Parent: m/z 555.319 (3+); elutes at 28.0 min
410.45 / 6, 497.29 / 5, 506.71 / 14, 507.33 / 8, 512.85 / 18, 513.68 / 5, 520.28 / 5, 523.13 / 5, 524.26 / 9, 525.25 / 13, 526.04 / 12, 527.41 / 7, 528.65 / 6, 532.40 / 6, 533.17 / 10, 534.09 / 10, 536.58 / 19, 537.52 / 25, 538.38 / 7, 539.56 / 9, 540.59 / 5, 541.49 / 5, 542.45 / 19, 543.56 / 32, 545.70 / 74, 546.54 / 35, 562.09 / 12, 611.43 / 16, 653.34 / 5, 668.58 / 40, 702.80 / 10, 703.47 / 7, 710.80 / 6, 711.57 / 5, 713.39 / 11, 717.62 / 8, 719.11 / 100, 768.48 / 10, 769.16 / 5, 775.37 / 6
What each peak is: y6 (713.39); y10^2+ (562.09); y12^2+ +NV (668.58); y13^2+ +T (719.11); y14^2+ +V (768.48); b6 (542.45); b6-18 (524.26); b6-17 or b11^2+ (525.25); y11^2+ or a7 (611.43)
Matches: {"AGVTNVPPSKPIQVEK": 0.99}
Bond coverage: 5 of 15
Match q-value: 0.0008
Source protein: Kyphoscoliosis peptidase (CGI_10001357, K1PV35)
Measured neutral mass: 1662.935 Da

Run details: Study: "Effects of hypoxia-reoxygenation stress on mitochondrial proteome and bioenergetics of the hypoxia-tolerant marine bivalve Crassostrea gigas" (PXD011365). The sample was prepared from Magallana gigas. Experimental condition: material: gill mitochondria. The proteins underwent trypsin digestion. Precursors were fragmented using CID. MS2 resolution: low (0.5 m/z tolerance).